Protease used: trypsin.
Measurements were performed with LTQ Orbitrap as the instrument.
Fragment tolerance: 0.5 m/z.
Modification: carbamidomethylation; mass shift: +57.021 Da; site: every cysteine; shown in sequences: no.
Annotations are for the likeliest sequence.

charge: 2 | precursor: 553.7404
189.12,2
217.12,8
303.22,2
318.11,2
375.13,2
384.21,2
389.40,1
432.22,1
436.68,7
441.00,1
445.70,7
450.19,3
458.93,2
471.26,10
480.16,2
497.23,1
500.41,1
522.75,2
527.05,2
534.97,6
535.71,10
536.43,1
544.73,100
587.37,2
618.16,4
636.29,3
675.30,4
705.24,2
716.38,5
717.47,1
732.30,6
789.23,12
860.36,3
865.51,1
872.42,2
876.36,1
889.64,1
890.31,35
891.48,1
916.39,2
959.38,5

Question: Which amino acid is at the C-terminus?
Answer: Residue: glutamate (E).

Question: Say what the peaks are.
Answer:
- 189.12: a2
- 217.12: b2
- 384.21: y3
- 436.68: y9-18^2
- 445.70: y9^2
- 471.26: y4
- 480.16: b10^2
- 544.73: p-18^2
- 636.29: b7
- 675.30: y6
- 705.24: b8-18
- 732.30: y7
- 789.23: y8
- 860.36: b9
- 872.42: y9-18
- 890.31: y9
- 891.48: y9 13C
- 959.38: b10

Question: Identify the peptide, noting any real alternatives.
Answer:
  SETGGGFSHVE - 0.99

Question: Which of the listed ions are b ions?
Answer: b2, b7, b9 and b10.

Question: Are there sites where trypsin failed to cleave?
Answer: No.

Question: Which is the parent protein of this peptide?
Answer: Os01g0559000 protein (B1144D11.37-1, A0A8J8YJH4), residues 194 to 204; the same sequence is also encoded elsewhere (other genes: 1).